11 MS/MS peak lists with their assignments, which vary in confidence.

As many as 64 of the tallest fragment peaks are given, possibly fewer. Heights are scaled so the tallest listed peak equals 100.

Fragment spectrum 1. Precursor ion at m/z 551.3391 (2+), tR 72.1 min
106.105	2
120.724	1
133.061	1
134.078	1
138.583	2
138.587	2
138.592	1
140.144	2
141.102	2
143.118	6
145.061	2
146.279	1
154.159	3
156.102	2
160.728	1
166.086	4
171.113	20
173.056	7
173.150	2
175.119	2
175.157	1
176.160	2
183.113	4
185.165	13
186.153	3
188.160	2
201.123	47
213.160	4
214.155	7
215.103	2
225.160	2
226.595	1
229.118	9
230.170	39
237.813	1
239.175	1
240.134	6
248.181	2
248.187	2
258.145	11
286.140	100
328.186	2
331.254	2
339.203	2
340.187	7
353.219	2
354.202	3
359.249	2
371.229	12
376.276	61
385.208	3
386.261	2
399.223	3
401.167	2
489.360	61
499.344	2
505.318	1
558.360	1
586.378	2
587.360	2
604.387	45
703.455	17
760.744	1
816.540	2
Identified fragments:
376.276 → y(1) +K(+229.16)
489.360 → y(2) +I
604.387 → y(3) +D
703.455 → y(4) +V
816.540 → y(5) +I
171.113 → b(2) +IG
286.140 → b(3) +D
399.223 → b(4) +I
359.249 → y(1)-17
586.378 → y(3)-18
587.360 → y(3)-17
143.118 → a(2)
258.145 → a(3)
371.229 → a(4)
145.061 → int. GD-28
173.056 → int. GD
185.165 → int. IV-28
201.123 → int. DI-28
213.160 → int. IV
215.103 → int. VD
229.118 → int. DI
328.186 → int. DIV
385.208 → int. GDIV
230.170 → tag ion
Candidate peptides: {"IGDIVDIK(+229.16)": 0.95}

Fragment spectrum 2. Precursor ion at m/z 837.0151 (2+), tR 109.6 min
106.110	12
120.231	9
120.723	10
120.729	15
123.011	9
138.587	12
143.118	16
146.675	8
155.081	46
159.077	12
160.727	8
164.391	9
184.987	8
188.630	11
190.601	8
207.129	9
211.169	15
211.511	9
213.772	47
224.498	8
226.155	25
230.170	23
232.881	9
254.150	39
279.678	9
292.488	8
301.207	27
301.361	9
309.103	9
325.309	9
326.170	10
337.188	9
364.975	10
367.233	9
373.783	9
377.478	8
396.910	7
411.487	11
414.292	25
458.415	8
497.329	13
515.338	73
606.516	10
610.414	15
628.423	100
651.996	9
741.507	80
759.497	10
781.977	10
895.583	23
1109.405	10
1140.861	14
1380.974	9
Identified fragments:
301.207 → b(1) +(+229.16)-A
414.292 → b(2) +I
515.338 → b(3) +T
628.423 → b(4) +L
741.507 → b(5) +I
895.583 → b(7) +PG
497.329 → b(3)-18
610.414 → b(4)-18
254.150 → int. PGV
367.233 → int. IPGV
230.170 → tag ion
Candidate peptides: {"(+229.16)-AITLIPGVLETGLF": 0.40, "other": 0.60}

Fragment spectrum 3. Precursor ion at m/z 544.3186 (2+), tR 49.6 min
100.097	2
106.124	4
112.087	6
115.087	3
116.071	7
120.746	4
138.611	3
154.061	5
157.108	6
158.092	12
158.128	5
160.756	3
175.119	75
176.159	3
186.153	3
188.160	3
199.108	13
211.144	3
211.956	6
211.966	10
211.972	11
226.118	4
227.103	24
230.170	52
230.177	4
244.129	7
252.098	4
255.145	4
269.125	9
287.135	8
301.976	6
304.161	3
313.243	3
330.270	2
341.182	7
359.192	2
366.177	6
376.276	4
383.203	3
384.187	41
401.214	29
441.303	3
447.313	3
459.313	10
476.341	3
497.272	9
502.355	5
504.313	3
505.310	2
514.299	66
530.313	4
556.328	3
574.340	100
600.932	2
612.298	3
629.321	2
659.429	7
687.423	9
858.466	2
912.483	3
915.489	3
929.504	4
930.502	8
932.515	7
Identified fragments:
175.119 → y(1) +R
304.161 → y(2) +E
401.214 → y(3) +P
514.299 → y(4) +I
629.321 → y(5) +D
459.313 → b(2) +(+229.16)-KT
574.340 → b(3) +D
687.423 → b(4) +I
157.108 → y(1)-18
158.092 → y(1)-17
287.135 → y(2)-17
383.203 → y(3)-18
384.187 → y(3)-17
497.272 → y(4)-17
612.298 → y(5)-17
441.303 → b(2)-18
556.328 → b(3)-18
330.270 → a(1)
659.429 → a(4)
199.108 → int. PE-28
211.144 → int. IP
227.103 → int. PE
112.087 → imm R-17
230.170 → tag ion
Candidate peptides: {"(+229.16)-KTDIPER": 0.60, "K(+229.16)TDIPER": 0.20, "other": 0.20}
These differ only in where the modification sits.

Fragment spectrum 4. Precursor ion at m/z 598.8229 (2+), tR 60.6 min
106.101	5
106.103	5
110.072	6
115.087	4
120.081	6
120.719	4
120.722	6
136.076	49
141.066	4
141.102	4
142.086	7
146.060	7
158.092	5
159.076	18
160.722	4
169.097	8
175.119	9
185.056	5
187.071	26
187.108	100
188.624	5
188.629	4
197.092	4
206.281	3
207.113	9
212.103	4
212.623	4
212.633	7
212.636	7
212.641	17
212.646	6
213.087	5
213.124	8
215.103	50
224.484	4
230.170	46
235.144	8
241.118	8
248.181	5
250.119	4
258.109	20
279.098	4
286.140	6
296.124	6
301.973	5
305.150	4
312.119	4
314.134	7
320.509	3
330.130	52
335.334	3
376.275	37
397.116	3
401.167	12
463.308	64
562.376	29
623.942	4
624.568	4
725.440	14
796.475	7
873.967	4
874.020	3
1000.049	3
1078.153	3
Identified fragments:
376.275 → y(1) +K(+229.16)
463.308 → y(2) +S
562.376 → y(3) +V
725.440 → y(4) +Y
796.475 → y(5) +A
215.103 → b(2) +DV
330.130 → b(3) +D
401.167 → b(4) +A
197.092 → b(2)-18
312.119 → b(3)-18
187.108 → a(2)
159.076 → int. DA-28
187.071 → int. DA
258.109 → int. DAA
286.140 → int. VDA
136.076 → imm Y
230.170 → tag ion
Candidate peptides: {"DVDAAYVSK(+229.16)": 0.99}

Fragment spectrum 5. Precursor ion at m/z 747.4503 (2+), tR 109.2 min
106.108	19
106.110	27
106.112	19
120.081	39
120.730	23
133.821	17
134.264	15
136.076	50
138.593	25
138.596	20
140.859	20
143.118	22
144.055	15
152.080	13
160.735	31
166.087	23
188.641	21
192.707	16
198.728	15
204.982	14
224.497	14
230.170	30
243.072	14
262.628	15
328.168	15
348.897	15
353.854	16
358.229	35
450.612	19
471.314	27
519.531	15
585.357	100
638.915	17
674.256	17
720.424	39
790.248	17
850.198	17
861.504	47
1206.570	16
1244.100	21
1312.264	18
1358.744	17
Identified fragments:
166.087 → y(1) +F
358.229 → b(1) +(+229.16)-Q
471.314 → b(2) +L
585.357 → b(3) +N
861.504 → b(5) +YL
120.081 → imm F
136.076 → imm Y
230.170 → tag ion
Candidate peptides: {"(+229.16)-QLNYLLLAGLF": 0.98}

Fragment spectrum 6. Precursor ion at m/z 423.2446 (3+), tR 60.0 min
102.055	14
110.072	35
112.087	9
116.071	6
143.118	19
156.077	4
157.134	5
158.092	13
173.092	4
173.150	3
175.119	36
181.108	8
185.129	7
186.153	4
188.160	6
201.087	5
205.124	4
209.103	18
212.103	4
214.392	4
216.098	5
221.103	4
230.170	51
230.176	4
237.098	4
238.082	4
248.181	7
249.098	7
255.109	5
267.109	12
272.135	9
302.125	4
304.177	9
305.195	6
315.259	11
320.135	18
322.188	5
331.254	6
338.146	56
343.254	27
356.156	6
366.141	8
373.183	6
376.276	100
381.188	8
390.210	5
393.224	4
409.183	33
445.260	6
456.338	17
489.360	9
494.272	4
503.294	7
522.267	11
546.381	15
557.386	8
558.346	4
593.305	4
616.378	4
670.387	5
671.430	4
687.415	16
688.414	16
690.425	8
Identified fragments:
376.276 → y(1) +K(+229.16)
489.360 → y(2) +L
546.381 → y(3) +G
201.087 → b(2) +AE
338.146 → b(3) +H
409.183 → b(4) +A
522.267 → b(5) +L
593.305 → b(6) +A
320.135 → b(3)-18
173.092 → a(2)
381.188 → a(4)
494.272 → a(5)
322.188 → int. HAL
393.224 → int. HALA
102.055 → imm E
110.072 → imm H
230.170 → tag ion
Candidate peptides: {"AEHALAEGLK(+229.16)": 0.99}

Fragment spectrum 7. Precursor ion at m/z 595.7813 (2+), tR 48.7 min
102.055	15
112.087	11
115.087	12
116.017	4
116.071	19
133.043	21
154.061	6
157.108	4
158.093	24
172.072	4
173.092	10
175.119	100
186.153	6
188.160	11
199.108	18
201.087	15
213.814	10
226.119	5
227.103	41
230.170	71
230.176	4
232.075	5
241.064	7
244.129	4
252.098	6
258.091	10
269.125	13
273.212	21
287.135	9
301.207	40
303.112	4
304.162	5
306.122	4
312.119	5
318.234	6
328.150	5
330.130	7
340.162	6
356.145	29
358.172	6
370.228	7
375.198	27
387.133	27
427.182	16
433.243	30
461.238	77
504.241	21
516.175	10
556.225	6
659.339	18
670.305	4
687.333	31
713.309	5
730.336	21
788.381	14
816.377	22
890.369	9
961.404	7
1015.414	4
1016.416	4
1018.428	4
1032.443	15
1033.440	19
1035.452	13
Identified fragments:
175.119 → y(1) +R
304.162 → y(2) +E
375.198 → y(3) +A
504.241 → y(4) +E
730.336 → y(6) +PE
890.369 → y(7) +C(+57.02)
301.207 → b(1) +(+229.16)-A
461.238 → b(2) +C(+57.02)
687.333 → b(4) +PE
816.377 → b(5) +E
157.108 → y(1)-18
158.093 → y(1)-17
287.135 → y(2)-17
358.172 → y(3)-17
713.309 → y(6)-17
273.212 → a(1)
433.243 → a(2)
659.339 → a(4)
788.381 → a(5)
173.092 → int. EA-28
199.108 → int. PE-28
201.087 → int. EA
227.103 → int. PE
258.091 → int. C(+57.02)P
312.119 → int. EEA-18
330.130 → int. EEA
356.145 → int. PEE
387.133 → int. C(+57.02)PE
427.182 → int. PEEA
516.175 → int. C(+57.02)PEE
556.225 → int. PEEAE
102.055 → imm E
112.087 → imm R-17
133.043 → imm C(cam)
230.170 → tag ion
Candidate peptides: {"(+229.16)-AC(+57.02)PEEAER": 0.90}

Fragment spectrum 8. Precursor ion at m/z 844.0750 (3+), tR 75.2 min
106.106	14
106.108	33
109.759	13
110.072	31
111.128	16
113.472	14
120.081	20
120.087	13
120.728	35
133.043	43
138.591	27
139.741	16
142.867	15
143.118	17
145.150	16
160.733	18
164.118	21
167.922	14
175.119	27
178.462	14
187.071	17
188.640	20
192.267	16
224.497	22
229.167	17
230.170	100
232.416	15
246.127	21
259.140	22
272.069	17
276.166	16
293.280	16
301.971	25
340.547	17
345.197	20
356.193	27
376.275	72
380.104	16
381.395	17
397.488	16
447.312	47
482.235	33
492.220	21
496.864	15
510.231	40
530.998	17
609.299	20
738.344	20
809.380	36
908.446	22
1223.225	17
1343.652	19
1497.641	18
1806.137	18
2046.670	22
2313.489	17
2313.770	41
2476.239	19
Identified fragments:
376.275 → y(1) +K(+229.16)
188.640 → y(1)^2
447.312 → y(2) +A
510.231 → b(5)
609.299 → b(6) +V
738.344 → b(7) +E
809.380 → b(8) +A
908.446 → b(9) +V
492.220 → b(5)-18
143.118 → a(2)
482.235 → a(5)
356.193 → int. AVAN
110.072 → imm H
133.043 → imm C(cam)
230.170 → tag ion
Candidate peptides: {"VADSHVEAVANC(+57.02)IEEC(+57.02)EGLAK(+229.16)": 0.90}

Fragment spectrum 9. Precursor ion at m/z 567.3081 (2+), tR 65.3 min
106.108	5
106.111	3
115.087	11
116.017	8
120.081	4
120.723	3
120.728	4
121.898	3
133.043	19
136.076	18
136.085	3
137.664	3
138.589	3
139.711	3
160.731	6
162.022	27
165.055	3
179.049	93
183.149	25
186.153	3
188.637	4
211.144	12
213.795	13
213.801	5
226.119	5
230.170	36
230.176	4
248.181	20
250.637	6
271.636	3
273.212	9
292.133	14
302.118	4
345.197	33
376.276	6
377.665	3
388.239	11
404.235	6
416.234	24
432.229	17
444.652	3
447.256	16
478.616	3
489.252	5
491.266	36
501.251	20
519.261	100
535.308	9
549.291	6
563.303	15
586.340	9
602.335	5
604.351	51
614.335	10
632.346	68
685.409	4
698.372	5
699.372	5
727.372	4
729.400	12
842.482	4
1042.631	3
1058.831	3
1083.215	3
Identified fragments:
179.049 → y(1) +C(+57.02)
292.133 → y(2) +I
345.197 → b(1) +(+229.16)-D
432.229 → b(2) +S
519.261 → b(3) +S
632.346 → b(4) +I
729.400 → b(5) +P
842.482 → b(6) +I
501.251 → b(3)-18
614.335 → b(4)-18
404.235 → a(2)
491.266 → a(3)
604.351 → a(4)
183.149 → int. IP-28
211.144 → int. IP
133.043 → imm C(cam)
230.170 → tag ion
Candidate peptides: {"(+229.16)-DSSIPIIC(+57.02)": 0.99}

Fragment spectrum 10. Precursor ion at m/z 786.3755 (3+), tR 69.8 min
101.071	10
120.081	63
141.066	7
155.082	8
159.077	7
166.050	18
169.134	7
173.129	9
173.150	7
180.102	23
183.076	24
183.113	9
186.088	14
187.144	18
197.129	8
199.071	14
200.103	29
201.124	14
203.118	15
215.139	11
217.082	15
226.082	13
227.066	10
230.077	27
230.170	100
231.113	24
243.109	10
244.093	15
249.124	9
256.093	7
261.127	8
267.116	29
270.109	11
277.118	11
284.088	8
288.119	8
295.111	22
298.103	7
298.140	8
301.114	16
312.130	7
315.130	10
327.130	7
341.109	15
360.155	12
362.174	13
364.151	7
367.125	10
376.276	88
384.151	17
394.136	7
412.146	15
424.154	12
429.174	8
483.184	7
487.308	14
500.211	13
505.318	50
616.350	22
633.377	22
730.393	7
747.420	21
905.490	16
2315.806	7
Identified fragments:
376.276 → y(1) +K(+229.16)
505.318 → y(2) +E
633.377 → y(3) +Q
747.420 → y(4) +N
905.490 → y(6) +SA
200.103 → b(2) +AQ
315.130 → b(3) +D
429.174 → b(4) +N
500.211 → b(5) +A
487.308 → y(2)-18
616.350 → y(3)-17
730.393 → y(4)-17
183.076 → b(2)-17
298.103 → b(3)-17
412.146 → b(4)-17
483.184 → b(5)-17
270.109 → int. ADT-18
288.119 → int. ADT
301.114 → int. DNA
362.174 → int. TIM(+15.99)
364.151 → int. FES
424.154 → int. M(+15.99)FE
101.071 → imm Q
120.081 → imm F
230.170 → tag ion
Candidate peptides: {"AQDNADTVTIM(+15.99)FESANQEK(+229.16)": 0.99}

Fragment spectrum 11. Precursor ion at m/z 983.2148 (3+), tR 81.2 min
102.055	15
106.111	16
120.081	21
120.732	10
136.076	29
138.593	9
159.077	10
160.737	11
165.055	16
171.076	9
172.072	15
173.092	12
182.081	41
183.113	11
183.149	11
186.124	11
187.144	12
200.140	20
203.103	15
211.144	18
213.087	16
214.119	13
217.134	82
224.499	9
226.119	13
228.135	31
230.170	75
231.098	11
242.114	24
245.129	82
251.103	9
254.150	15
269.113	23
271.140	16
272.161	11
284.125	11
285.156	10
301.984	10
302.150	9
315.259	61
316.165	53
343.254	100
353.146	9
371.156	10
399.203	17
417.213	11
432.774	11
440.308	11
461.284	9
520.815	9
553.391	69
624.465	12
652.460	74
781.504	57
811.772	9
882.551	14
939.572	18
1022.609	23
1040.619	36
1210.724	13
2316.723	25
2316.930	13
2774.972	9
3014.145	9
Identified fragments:
182.081 → y(1) +Y
269.113 → y(2) +S
343.254 → b(1) +(+229.16)-I
440.308 → b(2) +P
553.391 → b(3) +L
652.460 → b(4) +V
781.504 → b(5) +E
882.551 → b(6) +T
939.572 → b(7) +G
1040.619 → b(8) +T
1210.724 → b(10) +LG
251.103 → y(2)-18
1022.609 → b(8)-18
315.259 → a(1)
624.465 → a(4)
159.077 → int. TG
172.072 → int. GN
173.092 → int. AT
183.149 → int. PL-28
186.124 → int. NV-28
200.140 → int. VQ-28
203.103 → int. ET-28
211.144 → int. PL
213.087 → int. ET-18
214.119 → int. NV
217.134 → int. PF-28
228.135 → int. VQ
231.098 → int. ET
245.129 → int. PF
254.150 → int. GTL-18
271.140 → int. GNV
272.161 → int. GTL
285.156 → int. LGN
316.165 → int. PFA
417.213 → int. PFAT
102.055 → imm E
120.081 → imm F
136.076 → imm Y
230.170 → tag ion
Candidate peptides: {"(+229.16)-IPLVETGTLGTLGNVQVIVPFATESY": 0.90}

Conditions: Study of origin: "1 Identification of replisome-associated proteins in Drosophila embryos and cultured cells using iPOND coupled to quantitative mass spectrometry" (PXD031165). The sample was taken from Drosophila melanogaster. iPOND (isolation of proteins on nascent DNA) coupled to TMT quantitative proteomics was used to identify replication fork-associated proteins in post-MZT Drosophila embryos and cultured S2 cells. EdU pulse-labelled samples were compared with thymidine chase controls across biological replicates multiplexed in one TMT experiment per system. Experimental condition: material: whole embryos; time: 3-5 h after egg laying (post-MZT); extract: iPOND streptavidin pull-down of EdU-labelled nascent chromatin; multiplexed conditions: EdU pulse and thymidine chase replicates. Digested with trypsin. The fragmentation method was HCD.